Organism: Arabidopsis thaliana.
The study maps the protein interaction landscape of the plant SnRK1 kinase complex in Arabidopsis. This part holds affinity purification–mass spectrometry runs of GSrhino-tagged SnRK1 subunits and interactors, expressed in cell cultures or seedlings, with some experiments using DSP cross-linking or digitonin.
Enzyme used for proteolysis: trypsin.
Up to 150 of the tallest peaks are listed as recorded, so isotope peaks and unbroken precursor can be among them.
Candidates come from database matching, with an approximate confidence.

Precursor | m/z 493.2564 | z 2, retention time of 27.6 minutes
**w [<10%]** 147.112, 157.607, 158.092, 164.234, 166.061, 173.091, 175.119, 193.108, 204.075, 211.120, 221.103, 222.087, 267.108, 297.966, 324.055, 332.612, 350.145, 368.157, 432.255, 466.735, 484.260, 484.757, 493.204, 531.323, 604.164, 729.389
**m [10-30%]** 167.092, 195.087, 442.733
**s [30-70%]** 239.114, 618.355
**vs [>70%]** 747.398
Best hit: THESVTGVR
Confidence: very high, 99%
Other candidates: none in contention
Modified residues: none
Formula: C40H68N14O15
Monoisotopic mass: 984.4989 Da
Precursor error: -0.6 ppm
Matched intensity: 78%
Bonds covered: 6 of 8
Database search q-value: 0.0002
Order taken from the database: T6-V8
Fragment annotation: 175.119 y1 +R; 432.255 y4 +TGV; 531.323 y5 +V; 618.355 y6 +S; 747.398 y7 +E; 442.733 y8^2+ +H; 239.114 b2 +TH; 368.157 b3 +E; 158.092 y1-NH3; 729.389 y7-H2O; 221.103 b2-H2O; 350.145 b3-H2O; 211.120 a2; 267.108 internal HE